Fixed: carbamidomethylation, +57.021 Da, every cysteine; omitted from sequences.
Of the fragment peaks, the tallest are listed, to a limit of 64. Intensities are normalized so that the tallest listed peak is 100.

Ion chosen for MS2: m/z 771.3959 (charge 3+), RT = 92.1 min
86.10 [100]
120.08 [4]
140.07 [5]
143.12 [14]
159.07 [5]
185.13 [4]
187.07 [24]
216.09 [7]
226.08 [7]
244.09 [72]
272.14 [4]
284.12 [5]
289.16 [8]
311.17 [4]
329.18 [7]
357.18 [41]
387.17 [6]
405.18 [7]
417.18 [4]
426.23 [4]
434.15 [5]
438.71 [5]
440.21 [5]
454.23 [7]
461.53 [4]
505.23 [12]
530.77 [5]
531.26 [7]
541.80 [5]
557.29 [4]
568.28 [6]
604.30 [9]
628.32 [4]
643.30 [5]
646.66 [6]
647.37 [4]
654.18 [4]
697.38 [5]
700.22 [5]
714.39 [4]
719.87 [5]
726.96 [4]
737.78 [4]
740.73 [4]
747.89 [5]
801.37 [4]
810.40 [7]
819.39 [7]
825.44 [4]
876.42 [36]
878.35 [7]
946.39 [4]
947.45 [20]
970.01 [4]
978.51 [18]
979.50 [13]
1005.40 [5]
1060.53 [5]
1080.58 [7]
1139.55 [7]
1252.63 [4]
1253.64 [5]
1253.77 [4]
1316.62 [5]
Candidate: DAGLPENITVEIIAGSQVTDNR
Confidence in the match: confident, 99%
Elemental formula: C97H162N28O37
Precursor mass error: +0.1 ppm
Intensity explained: 70%
Bond coverage: 13 of 21
Source protein: Extracellular solute-binding protein (rbsB-2, I3R826)
Order taken from the database: D1-A2, E6-I8, T9-E11, S16-Q17, T19-D20, N21-R22
Marked peaks: {"86.10": "imm(L/I)", "159.07": "a2+", "187.07": "b2+", "216.09": "a3+", "226.08": "b3-H2O+", "244.09": "b3+", "272.14": "y2-NH3+", "289.16": "y2+", "329.18": "a4+", "357.18": "b4+", "387.17": "y3-NH3+", "426.23": "a5+", "438.71": "y8++", "454.23": "b5+", "505.23": "y4+", "530.77": "y10++", "604.30": "y5+", "801.37": "y7-H2O+", "810.40": "b8+", "819.39": "y7+", "876.42": "y8+", "947.45": "y9+", "970.01": "y18-NH3++", "978.51": "y18++", "1060.53": "y10+", "1139.55": "b11+", "1252.63": "b12+", "1253.64": "b12+ isotope"}

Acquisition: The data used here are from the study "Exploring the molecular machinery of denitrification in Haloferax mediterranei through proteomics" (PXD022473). Source species: Haloferax mediterranei ATCC 33500. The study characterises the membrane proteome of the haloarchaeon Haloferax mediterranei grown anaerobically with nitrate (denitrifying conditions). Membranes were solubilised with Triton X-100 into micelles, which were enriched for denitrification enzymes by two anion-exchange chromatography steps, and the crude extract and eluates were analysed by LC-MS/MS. Sample details: strain: R-4 (ATCC 33500); material: membrane fraction (detergent micelles); genotype: wild type; treatment: anaerobic with 50 mM nitrate (denitrifying); time: 6 days anaerobic incubation; medium: 20% salt water with 0.5% yeast extract; extract: Triton X-100 solubilised membrane proteins; method: reversed-phase peptide LC, positive ESI QTOF, Auto MS/MS. The proteins had been digested by trypsin. Method used for fragmentation: CID.